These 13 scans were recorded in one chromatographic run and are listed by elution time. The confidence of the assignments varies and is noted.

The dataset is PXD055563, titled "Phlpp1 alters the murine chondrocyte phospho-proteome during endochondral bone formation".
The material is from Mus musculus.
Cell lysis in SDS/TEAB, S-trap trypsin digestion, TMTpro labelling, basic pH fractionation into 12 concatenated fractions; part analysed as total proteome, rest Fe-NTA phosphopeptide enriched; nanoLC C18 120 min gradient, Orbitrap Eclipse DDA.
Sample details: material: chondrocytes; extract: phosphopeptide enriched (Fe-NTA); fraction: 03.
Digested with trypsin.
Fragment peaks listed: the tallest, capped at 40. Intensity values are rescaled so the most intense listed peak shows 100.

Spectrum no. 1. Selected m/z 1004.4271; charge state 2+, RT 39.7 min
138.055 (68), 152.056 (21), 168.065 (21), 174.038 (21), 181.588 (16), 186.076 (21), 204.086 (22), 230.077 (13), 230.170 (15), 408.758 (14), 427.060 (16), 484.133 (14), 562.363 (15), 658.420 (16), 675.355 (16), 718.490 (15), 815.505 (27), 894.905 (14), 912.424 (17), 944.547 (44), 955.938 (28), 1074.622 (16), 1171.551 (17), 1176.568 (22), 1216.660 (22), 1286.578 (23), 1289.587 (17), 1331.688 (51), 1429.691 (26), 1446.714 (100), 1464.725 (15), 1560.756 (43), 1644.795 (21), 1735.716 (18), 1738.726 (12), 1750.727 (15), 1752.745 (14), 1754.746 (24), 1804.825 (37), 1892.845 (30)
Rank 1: [TMTpro]-TRLAS[Phospho]ESANDDNEDS - fairly confident, 85%; or [TMTpro]-TRLASES[Phospho]ANDDNEDS - doubtful, 10%
The doubt is over which residue is modified.
Peaks accounted for, assuming the first:
ion	m/z
b2+	562.36
b10+	1429.69
b3-NH3+	658.42
b5-H3PO4+	815.51
b6-H3PO4+	944.55
b9-H3PO4+	1216.66
b10-H3PO4+	1331.69
b11-H3PO4+	1446.71
b12-H3PO4+	1560.76
b14-H3PO4+	1804.83

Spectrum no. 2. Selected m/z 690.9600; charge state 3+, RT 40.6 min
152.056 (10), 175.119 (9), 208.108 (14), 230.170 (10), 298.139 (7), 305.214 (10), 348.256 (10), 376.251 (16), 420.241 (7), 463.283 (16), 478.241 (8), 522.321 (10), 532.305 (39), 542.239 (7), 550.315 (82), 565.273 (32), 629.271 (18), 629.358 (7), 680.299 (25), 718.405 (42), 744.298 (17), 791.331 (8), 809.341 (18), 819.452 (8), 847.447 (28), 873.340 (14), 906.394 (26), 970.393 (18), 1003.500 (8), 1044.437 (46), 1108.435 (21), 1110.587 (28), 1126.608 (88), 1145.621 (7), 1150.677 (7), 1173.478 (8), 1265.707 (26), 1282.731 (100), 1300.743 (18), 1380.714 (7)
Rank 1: [TMTpro]-ASSPAESS[Phospho]PEDSGYM[Oxidation]R - leaning, 75%; or [TMTpro]-ASSPAES[Phospho]SPEDSGYM[Oxidation]R - doubtful, 20%
The doubt is over which residue is modified.
Peaks accounted for, assuming the first:
ion	m/z
y1+	175.12
y4+	542.24
y5+	629.27
y6+	744.30
y7+	873.34
y8+	970.39
b1+	376.25
b2+	463.28
b3+	550.32
b5+	718.41
b6+	847.45
y4-CH4SO+	478.24
y5-CH4SO+	565.27
y6-CH4SO+	680.30
y7-CH4SO+	809.34
y8-CH4SO+	906.39
b3-H2O+	532.31
b4-H2O+	629.36
b8-H3PO4+	1003.50
a1+	348.26
a3+	522.32
a6+	819.45
internal PAE	298.14
intact tag	305.21

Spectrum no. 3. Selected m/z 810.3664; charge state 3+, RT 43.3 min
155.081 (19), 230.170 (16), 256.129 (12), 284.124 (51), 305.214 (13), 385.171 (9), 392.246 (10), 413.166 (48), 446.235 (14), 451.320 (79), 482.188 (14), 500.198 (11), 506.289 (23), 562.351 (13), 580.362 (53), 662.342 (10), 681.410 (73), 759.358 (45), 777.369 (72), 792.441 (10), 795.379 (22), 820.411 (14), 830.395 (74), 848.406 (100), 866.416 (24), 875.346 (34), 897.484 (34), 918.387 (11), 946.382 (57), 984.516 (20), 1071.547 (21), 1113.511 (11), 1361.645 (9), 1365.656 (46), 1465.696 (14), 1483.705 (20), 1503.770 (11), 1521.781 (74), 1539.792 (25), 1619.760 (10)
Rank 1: [TMTpro]-SNS[Phospho]SDAPGEESSSETEK[TMTpro] - tentative, 60%; or [TMTpro]-SNSS[Phospho]DAPGEESSSETEK[TMTpro] - tentative, 40%
The doubt is over which residue is modified.
Peaks accounted for, assuming the first:
ion	m/z
y1+	451.32
y2+	580.36
y3+	681.41
y5+	897.48
y6+	984.52
y7+	1071.55
y11+	1483.71
b1+	392.25
b2+	506.29
b5+	875.35
b6+	946.38
y2-H2O+	562.35
y4-H2O+	792.44
y11-H2O+	1465.70
b4-H3PO4+	662.34
b5-H3PO4+	777.37
b6-H3PO4+	848.41
a6+	918.39
internal PG	155.08
internal DAP	284.12
internal PGEE	413.17
internal PGEES	500.20
intact tag	305.21

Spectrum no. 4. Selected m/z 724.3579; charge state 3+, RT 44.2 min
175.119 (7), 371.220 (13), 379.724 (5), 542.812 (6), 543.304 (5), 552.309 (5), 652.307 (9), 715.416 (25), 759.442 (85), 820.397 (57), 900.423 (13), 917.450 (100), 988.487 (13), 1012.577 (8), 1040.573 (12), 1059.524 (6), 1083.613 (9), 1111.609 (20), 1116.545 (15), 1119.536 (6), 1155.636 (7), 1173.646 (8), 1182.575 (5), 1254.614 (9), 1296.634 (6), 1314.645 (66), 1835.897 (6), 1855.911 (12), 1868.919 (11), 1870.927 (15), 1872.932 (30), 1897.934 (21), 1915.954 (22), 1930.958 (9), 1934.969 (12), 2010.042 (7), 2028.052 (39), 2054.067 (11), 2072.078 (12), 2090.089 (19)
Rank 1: [TMTpro]-RNTT[Phospho]PTGAAPPAGMTSTR - fairly confident, 85%
Peaks accounted for:
ion	m/z
y1+	175.12
y6+	652.31
y8+	820.40
y9+	917.45
y10+	988.49
y11+	1059.52
y12+	1116.55
y14+	1314.65
b9+	1254.61
y9-NH3+	900.42
y14-H2O+	1296.63
b4-H3PO4+	759.44
b8-H3PO4++	543.30

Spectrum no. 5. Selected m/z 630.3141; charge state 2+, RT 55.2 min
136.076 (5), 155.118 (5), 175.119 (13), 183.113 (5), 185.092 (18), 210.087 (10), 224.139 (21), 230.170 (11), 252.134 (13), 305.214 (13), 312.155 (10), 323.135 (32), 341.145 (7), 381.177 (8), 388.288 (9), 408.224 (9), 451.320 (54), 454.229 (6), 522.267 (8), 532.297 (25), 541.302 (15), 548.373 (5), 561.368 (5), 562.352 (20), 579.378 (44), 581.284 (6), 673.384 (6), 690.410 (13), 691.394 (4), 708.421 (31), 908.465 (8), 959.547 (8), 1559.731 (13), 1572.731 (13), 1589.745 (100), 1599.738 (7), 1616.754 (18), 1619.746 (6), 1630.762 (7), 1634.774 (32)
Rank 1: [Acetyl]-AASS[Phospho]LEQK[TMTpro] - tentative, 60%; or [Acetyl]-AAS[Phospho]SLEQK[TMTpro] - doubtful, 35%
The doubt is over which residue is modified.
Peaks accounted for, assuming the first:
ion	m/z
y1+	451.32
y2+	579.38
y3+	708.42
b2+	185.09
y2-H2O+	561.37
y2-NH3+	562.35
y3-H2O+	690.41
y3-NH3+	691.39
b4-H3PO4+	341.15
b5-H3PO4+	454.23
intact tag	305.21

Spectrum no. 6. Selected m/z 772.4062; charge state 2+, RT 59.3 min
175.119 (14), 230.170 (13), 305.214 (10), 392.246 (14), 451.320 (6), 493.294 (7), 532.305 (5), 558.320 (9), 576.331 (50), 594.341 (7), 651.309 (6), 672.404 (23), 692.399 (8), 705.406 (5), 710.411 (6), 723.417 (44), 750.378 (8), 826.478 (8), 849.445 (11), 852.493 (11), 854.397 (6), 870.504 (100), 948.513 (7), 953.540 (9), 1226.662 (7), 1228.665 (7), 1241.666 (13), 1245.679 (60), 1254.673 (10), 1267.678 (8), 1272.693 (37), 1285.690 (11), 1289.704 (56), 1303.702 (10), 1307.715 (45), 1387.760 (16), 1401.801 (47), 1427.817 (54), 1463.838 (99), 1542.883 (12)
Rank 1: [TMTpro]-STT[Phospho]PTPSVITR - fairly confident, 95%
Peaks accounted for:
ion	m/z
y1+	175.12
y6+	672.40
y8+	870.50
b1+	392.25
b2+	493.29
y5-NH3+	558.32
y8-H2O+	852.49
y9-H3PO4+	953.54
b3-H3PO4+	576.33
b5-H2O+	854.40
parent-H3PO4++	723.42
intact tag	305.21
Another precursor seems to contribute: [TMTpro]-GC[Carbamidomethyl]EVVVSGK[TMTpro]/2 at m/z 771.94, with y1+ 451.32, b3+ 651.31, b4+ 750.38, b5+ 849.45, b6+ 948.51

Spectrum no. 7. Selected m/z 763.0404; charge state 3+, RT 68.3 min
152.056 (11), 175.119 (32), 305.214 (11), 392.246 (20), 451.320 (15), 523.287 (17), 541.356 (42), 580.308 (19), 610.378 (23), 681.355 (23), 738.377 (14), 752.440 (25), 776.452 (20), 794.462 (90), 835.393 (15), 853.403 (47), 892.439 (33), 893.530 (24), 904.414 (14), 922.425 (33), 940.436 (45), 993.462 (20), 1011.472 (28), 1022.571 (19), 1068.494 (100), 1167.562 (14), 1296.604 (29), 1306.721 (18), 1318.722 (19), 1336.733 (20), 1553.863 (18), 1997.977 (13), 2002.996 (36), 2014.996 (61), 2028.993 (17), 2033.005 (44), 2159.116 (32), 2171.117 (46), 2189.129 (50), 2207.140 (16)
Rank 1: [TMTpro]-SMGTGDSAGVEVPSS[Phospho]PLRR - fairly confident, 95%
Peaks accounted for:
ion	m/z
y1+	175.12
y4+	541.36
y7+	892.44
b1+	392.25
b2+	523.29
b3+	580.31
b4+	681.36
b5+	738.38
b6+	853.40
b7+	940.44
b8+	1011.47
b9+	1068.49
b10+	1167.56
b11+	1296.60
y5-H3PO4+	610.38
y7-H3PO4+	794.46
y8-H3PO4+	893.53
y9-H3PO4+	1022.57
y13-H3PO4+	1336.73
b6-H2O+	835.39
b7-H2O+	922.43
b8-H2O+	993.46
intact tag	305.21

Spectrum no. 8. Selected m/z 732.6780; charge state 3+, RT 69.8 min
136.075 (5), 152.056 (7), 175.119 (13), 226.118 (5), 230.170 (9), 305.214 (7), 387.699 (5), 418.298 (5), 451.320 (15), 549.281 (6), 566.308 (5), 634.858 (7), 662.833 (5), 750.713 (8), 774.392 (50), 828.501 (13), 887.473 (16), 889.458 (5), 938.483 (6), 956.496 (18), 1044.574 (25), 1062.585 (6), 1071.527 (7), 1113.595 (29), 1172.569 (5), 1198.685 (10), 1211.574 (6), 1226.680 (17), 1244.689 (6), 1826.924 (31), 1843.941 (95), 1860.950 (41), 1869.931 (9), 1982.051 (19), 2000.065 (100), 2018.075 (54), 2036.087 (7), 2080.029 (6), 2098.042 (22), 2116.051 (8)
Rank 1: [TMTpro]-LRGQS[Phospho]TDS[Phospho]LPQTIC[Carbamidomethyl]R - fairly confident, 95%
Peaks accounted for:
ion	m/z
y1+	175.12
y4+	549.28
y6+	774.39
y6++	387.70
y7+	887.47
b1+	418.30
y8-H3PO4+	956.50
y9-H3PO4+	1071.53
y10-H3PO4+	1172.57
b5-H3PO4+	828.50
b7-H3PO4+	1044.57
b8-H3PO4+	1211.57
b9-H3PO4++	662.83
intact tag	305.21

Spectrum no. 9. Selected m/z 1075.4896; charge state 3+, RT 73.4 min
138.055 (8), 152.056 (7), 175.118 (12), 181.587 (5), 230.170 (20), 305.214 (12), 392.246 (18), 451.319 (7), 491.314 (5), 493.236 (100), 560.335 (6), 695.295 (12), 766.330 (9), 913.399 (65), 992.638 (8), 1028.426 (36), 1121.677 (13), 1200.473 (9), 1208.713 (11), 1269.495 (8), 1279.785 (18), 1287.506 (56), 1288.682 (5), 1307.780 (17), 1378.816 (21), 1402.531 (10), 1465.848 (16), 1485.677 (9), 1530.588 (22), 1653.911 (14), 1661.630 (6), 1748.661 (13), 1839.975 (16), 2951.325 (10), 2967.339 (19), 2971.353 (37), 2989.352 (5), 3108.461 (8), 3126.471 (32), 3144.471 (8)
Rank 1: [TMTpro]-SVS[Phospho]K[TMTpro]ESVASMGADSGDDFASDGSSSR - fairly confident, 95%
Peaks accounted for:
ion	m/z
y1+	175.12
y5+	493.24
y7+	695.30
y8+	766.33
y9+	913.40
y10+	1028.43
y12+	1200.47
y13+	1287.51
y14+	1402.53
y16+	1530.59
y17+	1661.63
y18+	1748.66
b1+	392.25
b2+	491.31
y13-H2O+	1269.50
b3-H3PO4+	560.34
b4-H3PO4+	992.64
b5-H3PO4+	1121.68
b6-H3PO4+	1208.71
b6-H2O+	1288.68
b7-H3PO4+	1307.78
b8-H3PO4+	1378.82
b9-H3PO4+	1465.85
b11-H3PO4+	1653.91
b13-H3PO4+	1839.98
intact tag	305.21

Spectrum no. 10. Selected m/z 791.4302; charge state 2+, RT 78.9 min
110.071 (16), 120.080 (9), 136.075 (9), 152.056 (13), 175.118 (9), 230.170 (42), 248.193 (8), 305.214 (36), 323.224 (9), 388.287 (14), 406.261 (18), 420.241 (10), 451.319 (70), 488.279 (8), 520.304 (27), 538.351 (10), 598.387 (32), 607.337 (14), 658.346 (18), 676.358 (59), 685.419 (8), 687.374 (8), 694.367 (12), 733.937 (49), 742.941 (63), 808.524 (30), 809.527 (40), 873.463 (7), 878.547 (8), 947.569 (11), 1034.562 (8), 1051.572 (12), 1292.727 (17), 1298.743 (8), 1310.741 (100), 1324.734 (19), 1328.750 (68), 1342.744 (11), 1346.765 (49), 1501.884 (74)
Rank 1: [TMTpro]-TNSS[Phospho]PLFK[TMTpro] - confident, 99%
Peaks accounted for:
ion	m/z
y1+	451.32
y2+	598.39
y4+	808.52
b1+	406.26
b2+	520.30
b3+	607.34
b4-H3PO4+	676.36
immonium F	120.08
intact tag	305.21

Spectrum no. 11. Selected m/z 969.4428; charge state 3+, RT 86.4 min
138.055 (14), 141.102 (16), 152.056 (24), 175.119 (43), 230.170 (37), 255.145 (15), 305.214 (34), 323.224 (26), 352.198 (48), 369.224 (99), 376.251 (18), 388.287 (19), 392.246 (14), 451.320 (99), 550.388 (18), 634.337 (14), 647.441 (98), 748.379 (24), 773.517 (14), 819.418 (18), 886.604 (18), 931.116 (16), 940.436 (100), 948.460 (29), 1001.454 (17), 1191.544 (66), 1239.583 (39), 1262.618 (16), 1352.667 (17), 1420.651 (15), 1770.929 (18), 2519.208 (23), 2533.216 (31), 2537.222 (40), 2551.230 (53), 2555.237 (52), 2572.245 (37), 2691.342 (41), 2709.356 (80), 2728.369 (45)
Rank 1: [TMTpro]-SS[Phospho]S[Phospho]ARSGGGELTLGLEPSEEEPPR - doubtful, 20%; or [TMTpro]-SS[Phospho]SARSGGGELT[Phospho]LGLEPSEEEPPR - doubtful, 15%; or [TMTpro]-SS[Phospho]SARS[Phospho]GGGELTLGLEPSEEEPPR - doubtful, 15%; or [TMTpro]-SSS[Phospho]ARSGGGELT[Phospho]LGLEPSEEEPPR - doubtful, 15%
The doubt is over which residue is modified.
Peaks accounted for, assuming the first:
ion	m/z
y1+	175.12
y3+	369.22
y8+	940.44
y11+	1239.58
y12+	1352.67
b1+	392.25
y2-NH3+	255.15
y3-NH3+	352.20
intact tag	305.21

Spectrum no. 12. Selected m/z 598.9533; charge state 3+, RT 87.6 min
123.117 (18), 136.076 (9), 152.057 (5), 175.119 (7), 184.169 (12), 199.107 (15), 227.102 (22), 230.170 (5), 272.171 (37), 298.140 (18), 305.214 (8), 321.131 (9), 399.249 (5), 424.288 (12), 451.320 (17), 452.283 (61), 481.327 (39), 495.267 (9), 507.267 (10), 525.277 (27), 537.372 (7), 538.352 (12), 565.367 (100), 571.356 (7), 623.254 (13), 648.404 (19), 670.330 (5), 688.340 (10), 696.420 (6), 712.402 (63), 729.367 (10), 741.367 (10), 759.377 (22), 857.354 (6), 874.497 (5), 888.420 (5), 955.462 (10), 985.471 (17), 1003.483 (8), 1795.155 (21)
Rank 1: [TMTpro]-FLM[Oxidation]PEAYPSS[Phospho]PR - fairly confident, 90%; or [TMTpro]-FLM[Oxidation]PEAYPS[Phospho]SPR - doubtful, 10%
The doubt is over which residue is modified.
Peaks accounted for, assuming the first:
ion	m/z
y1+	175.12
y2+	272.17
y5+	623.25
y7+	857.35
b1+	452.28
b2+	565.37
b3+	712.40
y5-H3PO4+	525.28
y6-H3PO4+	688.34
y7-H3PO4+	759.38
y8-H3PO4+	888.42
y9-H3PO4+	985.47
b3-CH4SO+	648.40
b5-CH4SO+	874.50
a1+	424.29
a2+	537.37
internal PE-CO	199.11
internal PE	227.10
internal PEA	298.14
immonium Y	136.08
intact tag	305.21

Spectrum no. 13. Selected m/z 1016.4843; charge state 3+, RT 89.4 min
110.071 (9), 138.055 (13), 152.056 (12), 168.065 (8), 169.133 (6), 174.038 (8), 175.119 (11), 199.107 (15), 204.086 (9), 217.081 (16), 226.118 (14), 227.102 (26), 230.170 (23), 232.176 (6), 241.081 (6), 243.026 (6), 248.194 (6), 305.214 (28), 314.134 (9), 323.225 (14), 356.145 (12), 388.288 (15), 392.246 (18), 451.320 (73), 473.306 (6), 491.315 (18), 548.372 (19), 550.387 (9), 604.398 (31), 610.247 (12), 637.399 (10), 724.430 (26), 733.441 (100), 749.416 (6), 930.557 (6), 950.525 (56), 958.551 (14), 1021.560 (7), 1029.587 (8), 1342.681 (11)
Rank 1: [TMTpro]-SVLEPQAES[Phospho]DPEEGSSAPESWK[TMTpro] - leaning, 70%; or [TMTpro]-SVLEPQAESDPEEGS[Phospho]SAPESWK[TMTpro] - doubtful, 15%; or [TMTpro]-SVLEPQAESDPEEGSS[Phospho]APESWK[TMTpro] - doubtful, 15%
The doubt is over which residue is modified.
Peaks accounted for, assuming the first:
ion	m/z
y1+	451.32
y2+	637.40
y3+	724.43
y5+	950.53
y6+	1021.56
b1+	392.25
b2+	491.32
b3+	604.40
b4+	733.44
b6+	958.55
b7+	1029.59
b2-H2O+	473.31
b10-H3PO4+	1342.68
a6+	930.56
internal EP-CO	199.11
internal ES	217.08
internal PQ	226.12
internal EP	227.10
internal PES	314.13
internal PEE	356.15
intact tag	305.21